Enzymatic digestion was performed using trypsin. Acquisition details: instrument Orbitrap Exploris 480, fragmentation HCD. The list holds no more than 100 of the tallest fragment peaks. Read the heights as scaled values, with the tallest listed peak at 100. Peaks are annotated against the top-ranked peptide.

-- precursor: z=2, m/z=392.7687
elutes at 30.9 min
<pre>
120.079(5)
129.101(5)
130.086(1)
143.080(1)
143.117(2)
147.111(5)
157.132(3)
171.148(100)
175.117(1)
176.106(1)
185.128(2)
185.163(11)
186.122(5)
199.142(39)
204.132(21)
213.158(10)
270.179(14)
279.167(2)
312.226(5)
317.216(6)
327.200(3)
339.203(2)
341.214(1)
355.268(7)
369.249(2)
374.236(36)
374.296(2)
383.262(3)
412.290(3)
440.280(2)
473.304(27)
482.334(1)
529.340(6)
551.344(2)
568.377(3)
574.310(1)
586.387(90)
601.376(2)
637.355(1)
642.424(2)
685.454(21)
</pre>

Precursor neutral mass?
783.523 Da, from (m/z − 1.00728) × 2.

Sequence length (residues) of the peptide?
Residue count: 8.

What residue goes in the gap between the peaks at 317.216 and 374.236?
Between the peaks lies a gap of 57.020, matching glycine (G), for which the residue mass is 57.021.

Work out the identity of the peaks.
147.111: y1, 204.132: y2, 317.216: y3, 374.236: y4, 473.304: y5, 586.387: y6, 685.454: y7, 199.142: b2, 312.226: b3, 129.101: y1-18, 130.086: y1-17, 186.122: y2-18, 171.148: a2, 185.163: internal VL-28, 213.158: internal VL, 270.179: internal LVG, 327.200: internal VGLG, 369.249: internal VLVG, 383.262: internal LVGL

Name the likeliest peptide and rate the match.
VVLVGLGK
Probability: 99%

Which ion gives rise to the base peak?
At m/z 171.148 the ion is a2, which denotes the first 2 residues (VV), charge 1+, minus CO.

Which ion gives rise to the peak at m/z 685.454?
That peak, m/z 685.454, is y7: the last 7 residues (VLVGLGK), charge 1+.

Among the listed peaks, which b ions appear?
b2 and b3.